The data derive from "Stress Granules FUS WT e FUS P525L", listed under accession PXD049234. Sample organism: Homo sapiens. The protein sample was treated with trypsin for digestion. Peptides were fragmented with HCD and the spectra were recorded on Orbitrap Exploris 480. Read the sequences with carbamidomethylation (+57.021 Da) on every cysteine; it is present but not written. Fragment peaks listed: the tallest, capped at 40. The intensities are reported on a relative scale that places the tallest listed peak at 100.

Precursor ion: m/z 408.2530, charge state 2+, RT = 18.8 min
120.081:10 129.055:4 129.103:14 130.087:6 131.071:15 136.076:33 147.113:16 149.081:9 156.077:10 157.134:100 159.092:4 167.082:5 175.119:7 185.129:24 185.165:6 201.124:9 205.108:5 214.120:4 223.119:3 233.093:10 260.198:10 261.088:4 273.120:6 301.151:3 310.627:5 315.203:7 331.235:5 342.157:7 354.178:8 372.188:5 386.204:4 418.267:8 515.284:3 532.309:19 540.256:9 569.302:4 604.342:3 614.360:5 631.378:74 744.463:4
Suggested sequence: AIVNSALK [confident, 99%]
Modifications: none; Molecular formula: C36H66N10O11; Precursor mass error: +0.2 ppm; Matched intensity: 64%; Source protein: SUN domain-containing protein 1 (SUN1, O94901); Location: 597-604; Taxon: Homo sapiens; Precursor neutral mass: 814.491 Da
Fragment ions: y1-H2O at 129.10, y1-NH3 at 130.09, y1 at 147.11, a2 at 157.13, b2 at 185.13, y4-NH3++ at 201.12, internal-VN at 214.12, y2 at 260.20, internal-NSA at 273.12, internal-VNS at 301.15, y3 at 331.24, internal-VNSA at 372.19, internal-NSAL at 386.20, y4 at 418.27, y5-NH3 at 515.28, y5 at 532.31, y6 at 631.38, y7 at 744.46